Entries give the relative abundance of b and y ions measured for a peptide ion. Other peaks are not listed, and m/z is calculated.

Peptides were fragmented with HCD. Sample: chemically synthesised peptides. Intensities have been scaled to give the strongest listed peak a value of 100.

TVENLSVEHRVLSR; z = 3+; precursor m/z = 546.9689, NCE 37
175.12 14 y_1
201.12 24 b_2
375.24 4 y_3
384.24 25 y_6(2+)
448.76 3 y_7(2+)
474.30 2 y_4
498.29 4 y_8(2+)
541.81 31 y_9(2+)
598.35 24 y_10(2+)
655.37 39 y_11(2+)
719.89 100 y_12(2+)

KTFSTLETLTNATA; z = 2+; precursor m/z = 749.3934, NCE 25
191.10 53 y_2
230.15 7 b_2
376.18 6 y_4
477.23 13 y_5
561.81 6 b_10(2+)
565.30 8 b_5
590.31 9 y_6
618.83 17 b_11(2+)
654.35 100 b_12(2+)
678.38 18 b_6
691.36 10 y_7
704.87 46 b_13(2+)
807.42 15 b_7
908.47 17 b_8
1021.56 43 b_9
1122.60 21 b_10
1236.65 16 b_11
1307.68 35 b_12

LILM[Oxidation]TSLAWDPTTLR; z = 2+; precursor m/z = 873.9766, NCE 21
175.12 11 y_1
227.18 18 b_2
288.20 6 y_2
340.26 12 b_3
389.25 5 y_3
487.29 24 b_4
490.30 2 y_4
587.35 77 y_5
588.34 27 b_5
675.37 17 b_6
702.38 75 y_6
704.35 18 y_12(2+)
760.89 78 y_13(2+)
788.46 22 b_7
817.43 2 y_14(2+)
859.50 39 b_8
888.46 100 y_7
959.49 87 y_8
1045.58 22 b_9
1072.58 34 y_9
1159.61 30 y_10
1160.60 33 b_10
1260.66 32 y_11
1358.70 1 b_12
1407.69 13 y_12
1520.78 7 y_13
1572.83 2 b_14

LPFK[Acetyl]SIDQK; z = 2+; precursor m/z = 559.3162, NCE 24
147.11 5 y_1
211.14 7 b_2
275.17 28 y_2
358.21 3 b_3
390.20 4 y_3
454.25 11 y_7(2+)
502.77 100 y_8(2+)
503.28 22 y_4
528.32 6 b_4
590.31 10 y_5
615.35 3 b_5
728.43 2 b_6
760.42 7 y_6
843.46 43 b_7
907.49 18 y_7
971.52 4 b_8
1004.54 8 y_8

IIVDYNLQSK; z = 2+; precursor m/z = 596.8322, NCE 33
147.11 8 y_1
227.18 65 b_2
234.14 14 y_2
326.24 2 b_3
362.20 25 y_3
441.27 2 b_4
475.29 21 y_4
589.33 17 y_5
718.38 2 b_6
752.39 36 y_6
867.42 48 y_7
966.49 100 y_8
1079.57 11 y_9

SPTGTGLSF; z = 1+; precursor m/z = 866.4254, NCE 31
185.09 48 b_2
253.12 49 y_2
343.16 42 b_4
444.21 64 b_5
501.23 70 b_6
581.29 25 y_6
614.31 100 b_7
701.35 30 b_8
779.39 21 y_8

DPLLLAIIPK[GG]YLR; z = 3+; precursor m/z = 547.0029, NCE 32
175.12 3 y_1
213.09 5 b_2
288.20 2 y_2
326.17 13 b_3
395.73 91 y_5(2+)
439.26 11 b_4
451.27 8 y_3
452.27 10 y_6(2+)
552.34 14 b_5
623.38 54 b_6
676.40 2 b_11(2+)
693.40 8 y_4
736.46 19 b_7
790.46 100 y_5
849.54 1 b_8
903.54 9 y_6
1016.63 3 y_7
1087.66 3 y_8

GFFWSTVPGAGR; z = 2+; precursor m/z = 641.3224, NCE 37
175.12 9 y_1
205.10 21 b_2
232.14 3 y_2
303.18 2 y_3
352.17 10 b_3
360.20 4 y_4
457.25 100 y_5
538.24 4 b_4
556.32 18 y_6
625.28 1 b_5
657.37 34 y_7
744.40 85 y_8
930.48 34 y_9
1077.55 5 y_10